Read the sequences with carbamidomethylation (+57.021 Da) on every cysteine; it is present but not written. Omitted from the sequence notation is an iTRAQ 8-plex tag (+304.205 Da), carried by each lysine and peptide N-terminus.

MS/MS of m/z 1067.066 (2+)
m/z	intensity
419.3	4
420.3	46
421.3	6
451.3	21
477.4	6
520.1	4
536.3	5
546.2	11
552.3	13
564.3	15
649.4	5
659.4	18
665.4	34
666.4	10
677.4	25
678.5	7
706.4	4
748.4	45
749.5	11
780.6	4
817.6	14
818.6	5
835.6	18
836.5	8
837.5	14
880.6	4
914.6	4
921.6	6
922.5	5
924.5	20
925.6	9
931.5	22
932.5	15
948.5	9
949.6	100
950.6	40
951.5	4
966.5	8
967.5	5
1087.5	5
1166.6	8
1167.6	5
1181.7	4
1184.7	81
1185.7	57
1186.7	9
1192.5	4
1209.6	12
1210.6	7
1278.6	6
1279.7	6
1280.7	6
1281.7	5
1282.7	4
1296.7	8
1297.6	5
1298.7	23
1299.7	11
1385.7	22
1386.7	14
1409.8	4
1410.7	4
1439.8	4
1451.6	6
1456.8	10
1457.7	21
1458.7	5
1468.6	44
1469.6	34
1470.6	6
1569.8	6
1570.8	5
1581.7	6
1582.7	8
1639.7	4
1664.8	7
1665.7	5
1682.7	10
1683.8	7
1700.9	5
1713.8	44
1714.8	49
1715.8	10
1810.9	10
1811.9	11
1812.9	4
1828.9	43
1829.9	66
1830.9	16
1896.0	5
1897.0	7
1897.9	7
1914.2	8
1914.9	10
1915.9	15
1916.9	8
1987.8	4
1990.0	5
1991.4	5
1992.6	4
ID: DGSLASNPYSGDLTK (99%)
PTMs: only the fixed ones; Monoisotopic mass: 2132.1211 Da; Bonds covered: 14 of 14
Fragment ions: [(451.3, "y1"), (552.3, "y2"), (665.4, "y3"), (780.6, "y4"), (837.5, "y5"), (924.5, "y6"), (1087.5, "y7"), (1184.7, "y8"), (1298.7, "y9"), (1385.7, "y10"), (1456.8, "y11"), (1569.8, "y12"), (1713.8, "y14"), (420.3, "b1"), (477.4, "b2"), (564.3, "b3"), (677.4, "b4"), (748.4, "b5"), (835.6, "b6"), (949.6, "b7"), (1209.6, "b9"), (1296.7, "b10"), (1468.6, "b12"), (1581.7, "b13"), (1682.7, "b14"), (1166.6, "y8-H2O"), (1280.7, "y9-H2O"), (1439.8, "y11-NH3"), (546.2, "b3-H2O"), (659.4, "b4-H2O"), (817.6, "b6-H2O"), (931.5, "b7-H2O"), (1192.5, "b9-NH3"), (1278.6, "b10-H2O"), (1451.6, "b12-NH3"), (1664.8, "b14-H2O"), (536.3, "a3"), (649.4, "a4"), (421.3, "b1 iso1"), (666.4, "y3 iso1"), (678.5, "b4 iso1"), (749.5, "b5 iso1"), (818.6, "b6-H2O iso1"), (836.5, "b6 iso1"), (925.6, "y6 iso1"), (950.6, "b7 iso1"), (1185.7, "y8 iso1"), (1210.6, "b9 iso1"), (1297.6, "b10 iso1"), (1299.7, "y9 iso1"), (1386.7, "y10 iso1"), (1469.6, "b12 iso1"), (1570.8, "y12 iso1"), (1582.7, "b13 iso1"), (1665.7, "b14-H2O iso1"), (1683.8, "b14 iso1"), (1714.8, "y14 iso1")]

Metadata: Sample origin: Rattus rattus. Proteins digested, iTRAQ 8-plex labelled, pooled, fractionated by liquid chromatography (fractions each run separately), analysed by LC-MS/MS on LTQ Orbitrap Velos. Sample conditions: material: INS-1E insulinoma cells; strain: INS-1E. Enzyme: trypsin. The measurements used LTQ Orbitrap Velos as the mass spectrometer and CID for fragmentation. Expect fragment mass errors of up to 0.5 m/z.